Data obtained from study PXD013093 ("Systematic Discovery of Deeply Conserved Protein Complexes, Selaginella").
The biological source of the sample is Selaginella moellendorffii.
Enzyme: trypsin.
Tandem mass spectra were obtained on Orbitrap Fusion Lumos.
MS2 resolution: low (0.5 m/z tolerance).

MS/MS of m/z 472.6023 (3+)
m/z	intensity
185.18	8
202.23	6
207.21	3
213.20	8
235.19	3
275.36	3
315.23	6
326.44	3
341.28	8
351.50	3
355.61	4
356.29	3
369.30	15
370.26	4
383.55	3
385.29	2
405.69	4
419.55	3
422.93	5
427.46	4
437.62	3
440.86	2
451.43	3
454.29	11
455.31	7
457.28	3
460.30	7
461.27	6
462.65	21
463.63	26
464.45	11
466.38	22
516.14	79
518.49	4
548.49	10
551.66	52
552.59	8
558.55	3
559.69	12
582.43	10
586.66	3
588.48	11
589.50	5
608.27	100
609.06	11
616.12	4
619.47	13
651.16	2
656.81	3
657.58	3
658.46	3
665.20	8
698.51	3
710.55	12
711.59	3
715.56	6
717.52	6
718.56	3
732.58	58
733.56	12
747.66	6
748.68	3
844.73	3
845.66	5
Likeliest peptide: SNLAVMVIPTDKK
Estimated confidence: 99%
Mods: none
Formula: C62H110N16O19S
Calculated mass: 1414.7854 Da
Mass error: -0.2 ppm
Explained intensity: 51%
Cleavages seen: 8 of 12
Fragment ions: b2 (202.23) | y2 (275.36) | b3 (315.23) | b4-NH3 (369.30) | b4-NH3 isotope (370.26) | b9-H2O++ (454.29) | b9++ (463.63) | y8++ (466.38) | y9++ (516.14) | y10++ (551.66) | y5 (588.48) | y5 isotope (589.50) | y11++ (608.27) | y12++ (665.20)